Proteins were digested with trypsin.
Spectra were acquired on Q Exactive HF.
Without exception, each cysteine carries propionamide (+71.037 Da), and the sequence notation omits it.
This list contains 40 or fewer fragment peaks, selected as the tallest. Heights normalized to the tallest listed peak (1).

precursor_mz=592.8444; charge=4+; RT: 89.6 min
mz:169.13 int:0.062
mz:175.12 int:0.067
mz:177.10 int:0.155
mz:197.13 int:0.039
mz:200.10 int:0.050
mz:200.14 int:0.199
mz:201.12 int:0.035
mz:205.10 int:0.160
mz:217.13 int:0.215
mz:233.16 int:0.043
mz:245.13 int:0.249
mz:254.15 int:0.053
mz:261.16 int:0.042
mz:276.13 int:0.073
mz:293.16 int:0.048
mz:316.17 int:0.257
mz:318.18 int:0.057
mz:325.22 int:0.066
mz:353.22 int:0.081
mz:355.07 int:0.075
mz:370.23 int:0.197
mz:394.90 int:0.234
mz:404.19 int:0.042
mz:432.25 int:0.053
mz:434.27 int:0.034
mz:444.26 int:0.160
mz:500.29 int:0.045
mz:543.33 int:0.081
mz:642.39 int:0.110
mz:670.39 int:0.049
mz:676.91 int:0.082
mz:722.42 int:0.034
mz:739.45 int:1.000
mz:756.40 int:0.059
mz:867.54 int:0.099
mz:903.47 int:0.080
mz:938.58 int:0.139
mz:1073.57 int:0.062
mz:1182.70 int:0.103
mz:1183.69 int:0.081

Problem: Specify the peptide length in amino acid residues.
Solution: Length: 23 residues.

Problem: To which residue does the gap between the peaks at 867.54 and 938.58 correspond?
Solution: That is a gap of 71.04, so it matches alanine (A) (residue mass 71.04).

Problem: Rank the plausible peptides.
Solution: GFAQPVGVFLGIPFAKPPLGSLR, 99%

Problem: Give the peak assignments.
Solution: y7 739.45 | PFA internal 316.17 | PF internal 245.13 | y11^3 394.90 | PF-CO internal 217.13 | AK internal 200.14 | y7^2 370.23 | b2 205.10 | PFAK internal 444.26 | a2 177.10 | y9 938.58 | y6 642.39 | y11 1182.70 | y8 867.54 | y13^2 676.91 | PVGV internal 353.22 | y10^2 543.33 | b9 903.47 | b3 276.13 | y1 175.12 | PV-CO internal 169.13 | b11 1073.57 | b8 756.40 | FLG internal 318.18 | PVG internal 254.15 | y4 432.25 | AQ internal 200.10 | PVGVF internal 500.29 | FL-CO internal 233.16 | FL internal 261.16 | b4 404.19 | PV internal 197.13 | SL internal 201.12 | y7-NH3 722.42 | y8^2 434.27

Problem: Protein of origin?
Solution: Carboxylic ester hydrolase (BREH1, F6RL89), residues 43 to 65.

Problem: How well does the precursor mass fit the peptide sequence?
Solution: From the calculated m/z, 592.8440, an error of +0.8 ppm follows.

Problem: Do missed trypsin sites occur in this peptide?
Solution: The peptide contains none.

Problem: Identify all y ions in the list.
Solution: y1, y4, y6, y7, y8, y9, y10, y11 and y13.